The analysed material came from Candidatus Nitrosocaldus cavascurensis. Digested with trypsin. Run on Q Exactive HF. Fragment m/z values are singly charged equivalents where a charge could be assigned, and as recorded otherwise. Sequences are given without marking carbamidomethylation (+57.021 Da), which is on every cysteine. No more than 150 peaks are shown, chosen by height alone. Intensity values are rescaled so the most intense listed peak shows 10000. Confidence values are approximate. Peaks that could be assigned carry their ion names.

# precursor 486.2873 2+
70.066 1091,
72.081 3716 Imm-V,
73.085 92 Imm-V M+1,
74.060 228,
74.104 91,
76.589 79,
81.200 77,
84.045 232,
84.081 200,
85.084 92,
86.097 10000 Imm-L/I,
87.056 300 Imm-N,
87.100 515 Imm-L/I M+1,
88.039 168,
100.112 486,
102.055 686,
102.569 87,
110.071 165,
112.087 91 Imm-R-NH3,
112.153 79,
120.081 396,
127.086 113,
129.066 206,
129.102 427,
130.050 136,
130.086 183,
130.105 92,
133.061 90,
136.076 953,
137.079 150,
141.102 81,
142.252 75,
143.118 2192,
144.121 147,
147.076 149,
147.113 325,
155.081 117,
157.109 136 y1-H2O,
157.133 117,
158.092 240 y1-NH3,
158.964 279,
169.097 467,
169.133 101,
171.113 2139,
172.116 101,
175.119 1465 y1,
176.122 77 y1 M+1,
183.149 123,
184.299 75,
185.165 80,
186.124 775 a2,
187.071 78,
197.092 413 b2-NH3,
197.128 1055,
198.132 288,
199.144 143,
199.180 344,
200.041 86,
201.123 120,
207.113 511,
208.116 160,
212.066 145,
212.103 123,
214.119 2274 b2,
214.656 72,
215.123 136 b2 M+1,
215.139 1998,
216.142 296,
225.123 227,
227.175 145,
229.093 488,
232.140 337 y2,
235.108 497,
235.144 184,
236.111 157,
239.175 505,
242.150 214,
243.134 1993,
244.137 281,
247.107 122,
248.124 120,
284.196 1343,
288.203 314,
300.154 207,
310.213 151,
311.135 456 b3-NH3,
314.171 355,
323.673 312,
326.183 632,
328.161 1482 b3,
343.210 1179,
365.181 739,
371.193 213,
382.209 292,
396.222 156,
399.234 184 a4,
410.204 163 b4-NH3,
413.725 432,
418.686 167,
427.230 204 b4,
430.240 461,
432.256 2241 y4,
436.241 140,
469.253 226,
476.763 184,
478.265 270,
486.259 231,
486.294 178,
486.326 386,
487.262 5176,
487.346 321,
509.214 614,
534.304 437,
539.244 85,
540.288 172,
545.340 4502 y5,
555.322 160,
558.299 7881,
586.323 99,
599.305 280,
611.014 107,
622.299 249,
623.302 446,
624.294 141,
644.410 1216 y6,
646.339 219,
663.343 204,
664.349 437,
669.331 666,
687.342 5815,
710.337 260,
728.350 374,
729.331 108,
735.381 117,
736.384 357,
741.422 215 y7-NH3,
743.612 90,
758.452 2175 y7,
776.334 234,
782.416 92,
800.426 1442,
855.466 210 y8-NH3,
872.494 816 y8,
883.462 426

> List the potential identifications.
VNNVISLGR
ID confidence: 99%

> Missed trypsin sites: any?
None.

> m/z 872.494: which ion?
The signal at m/z 872.494 corresponds to y8, namely the last 8 residues (NNVISLGR), charge 1+.

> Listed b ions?
b2, b3 and b4.

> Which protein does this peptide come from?
Putative ubiquinone/menaquinone biosynthesis methyltransferase UbiE (ubiE, A0A2K5APX3), residues 29 to 37.